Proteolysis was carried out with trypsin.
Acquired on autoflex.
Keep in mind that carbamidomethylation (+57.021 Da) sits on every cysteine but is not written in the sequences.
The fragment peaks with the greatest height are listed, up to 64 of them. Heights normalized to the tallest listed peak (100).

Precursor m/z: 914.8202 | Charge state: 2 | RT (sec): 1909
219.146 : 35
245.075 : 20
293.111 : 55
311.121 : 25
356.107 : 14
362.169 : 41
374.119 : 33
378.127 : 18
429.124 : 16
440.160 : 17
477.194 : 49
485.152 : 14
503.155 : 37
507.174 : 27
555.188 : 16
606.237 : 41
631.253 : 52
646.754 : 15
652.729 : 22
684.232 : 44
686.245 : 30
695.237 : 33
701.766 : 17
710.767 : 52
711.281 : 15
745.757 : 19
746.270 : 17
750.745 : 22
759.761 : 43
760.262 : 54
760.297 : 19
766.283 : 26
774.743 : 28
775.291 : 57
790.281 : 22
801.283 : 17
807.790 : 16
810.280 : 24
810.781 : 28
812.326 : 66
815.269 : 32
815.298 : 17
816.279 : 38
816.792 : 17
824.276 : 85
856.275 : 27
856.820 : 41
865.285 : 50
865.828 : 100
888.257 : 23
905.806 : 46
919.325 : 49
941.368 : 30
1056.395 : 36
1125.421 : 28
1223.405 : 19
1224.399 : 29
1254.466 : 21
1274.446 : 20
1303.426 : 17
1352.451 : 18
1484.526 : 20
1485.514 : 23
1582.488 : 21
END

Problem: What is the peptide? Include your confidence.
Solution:
1. VFDDES[Phospho]DEKEDEEY: almost certain, 99%

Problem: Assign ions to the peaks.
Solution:
311.121: y2
440.160: y3
555.188: y4
684.232: y5
812.326: y6
941.368: y7
1056.395: y8
1223.405: y9
1582.488: y12
865.285: y13²⁺
362.169: b3
477.194: b4
606.237: b5
888.257: b7
1274.446: b10
695.237: b11²⁺
759.761: b12²⁺
824.276: b13²⁺
293.111: y2-H2O
1125.421: y9-H3PO4
1254.466: y10-H3PO4
1484.526: y12-H3PO4
856.275: y13-H2O²⁺
790.281: b7-H3PO4
919.325: b8-H3PO4
710.767: b12-H3PO4²⁺
750.745: b12-H2O²⁺
775.291: b13-H3PO4²⁺
815.269: b13-H2O²⁺
219.146: a2
865.828: parent-H3PO4²⁺
905.806: parent-H2O²⁺
245.075: int. DE
356.107: int. EDE-H2O
374.119: int. EDE
378.127: int. FDD
503.155: int. EDEE
760.262: b12²⁺ M+1

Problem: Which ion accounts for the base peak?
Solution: Identity of m/z 865.828: parent-H3PO4²⁺ - the whole peptide after loss of phosphoric acid.

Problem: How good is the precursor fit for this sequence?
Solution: Error +0.6 ppm vs. calculated m/z 914.8197.

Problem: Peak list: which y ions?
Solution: y2, y3, y4, y5, y6, y7, y8, y9, y12 and y13.